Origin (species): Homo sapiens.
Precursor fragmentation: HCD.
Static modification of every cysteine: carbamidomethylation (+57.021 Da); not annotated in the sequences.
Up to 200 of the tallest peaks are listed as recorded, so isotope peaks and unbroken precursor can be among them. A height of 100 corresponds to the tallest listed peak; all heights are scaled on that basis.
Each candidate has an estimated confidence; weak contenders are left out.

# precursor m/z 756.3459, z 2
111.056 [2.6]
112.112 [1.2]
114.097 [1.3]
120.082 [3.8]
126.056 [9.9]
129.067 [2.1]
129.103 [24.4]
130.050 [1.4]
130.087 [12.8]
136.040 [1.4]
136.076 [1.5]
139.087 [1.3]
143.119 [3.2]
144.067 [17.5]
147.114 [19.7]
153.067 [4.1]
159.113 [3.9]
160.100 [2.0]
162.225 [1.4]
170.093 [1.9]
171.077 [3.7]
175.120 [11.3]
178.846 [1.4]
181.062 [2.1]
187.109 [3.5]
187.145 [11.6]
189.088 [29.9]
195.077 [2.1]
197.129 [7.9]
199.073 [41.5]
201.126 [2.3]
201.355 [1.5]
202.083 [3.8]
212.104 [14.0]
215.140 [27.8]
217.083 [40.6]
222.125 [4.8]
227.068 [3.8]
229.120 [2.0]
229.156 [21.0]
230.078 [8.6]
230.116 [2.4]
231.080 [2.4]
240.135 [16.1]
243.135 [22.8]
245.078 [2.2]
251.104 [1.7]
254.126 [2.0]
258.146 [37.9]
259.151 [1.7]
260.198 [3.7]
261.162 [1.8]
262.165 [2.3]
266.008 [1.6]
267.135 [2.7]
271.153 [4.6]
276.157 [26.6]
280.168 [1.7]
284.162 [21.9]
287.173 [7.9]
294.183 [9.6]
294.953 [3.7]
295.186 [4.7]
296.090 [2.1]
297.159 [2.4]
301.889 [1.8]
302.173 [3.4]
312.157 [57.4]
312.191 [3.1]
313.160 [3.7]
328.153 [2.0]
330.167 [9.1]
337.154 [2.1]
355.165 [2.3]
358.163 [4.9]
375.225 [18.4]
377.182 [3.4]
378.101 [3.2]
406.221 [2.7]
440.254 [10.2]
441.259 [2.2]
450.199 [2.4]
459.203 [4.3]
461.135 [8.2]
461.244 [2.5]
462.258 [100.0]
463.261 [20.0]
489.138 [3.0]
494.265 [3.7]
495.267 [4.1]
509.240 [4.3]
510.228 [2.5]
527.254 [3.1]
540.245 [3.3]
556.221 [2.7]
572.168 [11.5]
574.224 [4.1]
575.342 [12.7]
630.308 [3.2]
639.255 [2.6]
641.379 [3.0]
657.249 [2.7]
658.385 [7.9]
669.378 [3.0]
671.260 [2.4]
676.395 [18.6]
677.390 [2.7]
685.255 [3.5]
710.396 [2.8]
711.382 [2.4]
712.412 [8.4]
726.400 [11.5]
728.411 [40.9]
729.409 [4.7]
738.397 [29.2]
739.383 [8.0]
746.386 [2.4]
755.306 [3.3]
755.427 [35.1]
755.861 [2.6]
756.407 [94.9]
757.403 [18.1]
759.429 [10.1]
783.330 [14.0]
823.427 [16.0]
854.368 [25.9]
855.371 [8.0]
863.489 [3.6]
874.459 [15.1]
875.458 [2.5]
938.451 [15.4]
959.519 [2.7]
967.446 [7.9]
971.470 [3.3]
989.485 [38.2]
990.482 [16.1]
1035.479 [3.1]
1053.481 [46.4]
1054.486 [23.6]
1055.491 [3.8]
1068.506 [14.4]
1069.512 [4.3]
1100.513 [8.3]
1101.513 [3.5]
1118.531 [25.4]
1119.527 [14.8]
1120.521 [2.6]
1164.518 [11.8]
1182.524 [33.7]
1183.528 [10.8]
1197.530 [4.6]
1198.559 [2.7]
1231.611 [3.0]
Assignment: DTLEDDM[Oxidation]TISVEK 0.99
Mods: oxidation on M7
Elemental formula: C61H102N14O28S
Precursor mass error: +4.2 ppm
Organism: Homo sapiens
Marked peaks:
  129.103 y1-H2O
  130.087 y1-NH3
  147.114 y1
  159.113 SV-CO internal
  187.109 SV internal
  187.145 TL-CO internal
  189.088 a2
  197.129 TL-H2O internal
  199.073 b2-H2O
  201.126 IS internal
  215.140 TL internal
  217.083 b2
  227.068 ED-H2O internal
  229.120 VE internal
  243.135 LE internal
  245.078 ED internal
  258.146 y2-H2O
  259.151 y2-H2O iso1
  276.157 y2
  302.173 a3
  312.157 b3-H2O
  313.160 b3-H2O iso1
  330.167 b3
  358.163 LED internal
  375.225 y3
  378.101 DDM[Oxidation] internal
  462.258 y4
  463.261 y4 iso1
  556.221 b5-H2O
  575.342 y5
  658.385 y6-H2O
  671.260 b6-H2O
  676.395 y6
  759.429 y7-CH4SO
  823.427 y7
  874.459 y8-CH4SO
  875.458 y8-CH4SO iso1
  938.451 y8
  989.485 y9-CH4SO
  990.482 y9-CH4SO iso1
  1035.479 y9-H2O
  1053.481 y9
  1054.486 y9 iso1
  1055.491 y9 iso2
  1118.531 y10-CH4SO
  1119.527 y10-CH4SO iso1
  1120.521 y10-CH4SO iso2
  1164.518 y10-H2O
  1182.524 y10
  1183.528 y10 iso1
  1231.611 y11-CH4SO